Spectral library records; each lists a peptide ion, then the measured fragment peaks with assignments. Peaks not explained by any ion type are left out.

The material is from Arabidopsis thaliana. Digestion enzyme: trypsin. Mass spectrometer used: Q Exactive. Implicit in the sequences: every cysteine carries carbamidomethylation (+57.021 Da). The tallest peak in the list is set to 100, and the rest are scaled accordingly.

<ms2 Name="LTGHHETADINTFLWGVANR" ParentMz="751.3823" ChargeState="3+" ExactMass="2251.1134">
<Mz>120.081 158.093 159.092 175.120 186.089 187.145 188.105 198.088 215.140 216.099 221.130 228.135 244.109 249.125 272.136 289.163 343.175 345.159 360.201 363.165 409.223 459.271 472.720 481.722 499.267 516.292 538.264 546.278 586.275 595.285 636.804 645.810 675.322 685.342 702.372 710.338 719.349 776.382 815.456 847.406 944.428 962.430 1057.520 1063.583 1075.527 1177.610 1189.561 1272.596 1437.672</Mz>
<relInt>20 2 13 11 2 3 2 7 2 20 2 3 2 3 5 6 12 2 14 2 2 11 3 28 2 78 11 5 2 17 32 19 7 5 100 7 3 5 52 6 3 33 2 9 20 7 7 7 2</relInt>
<ion>"immonium F" "y1-NH3" "immonium W" "y1" "internal AN" "a2" "internal NT-CO" "internal NT-H2O" "b2" "internal NT" "internal TF-CO" "internal IN" "internal WG" "internal TF" "y2-NH3" "y2" "y3-NH3" "internal NTF-H2O" "y3" "internal NTF" "b4" "y4" "b9-H2O++" "b9++" "y5-NH3" "y5" "b10++" "b5" "b11-H2O++" "b11++" "b12-H2O++" "b12++" "b6" "y6-NH3" "y6" "b13-H2O++" "b13++" "b7" "y7" "b8" "b9-H2O" "b9" "b10-H2O" "y9" "b10" "y10" "b11" "b12-H2O" "b13"</ion>
</ms2>
Probability: 99%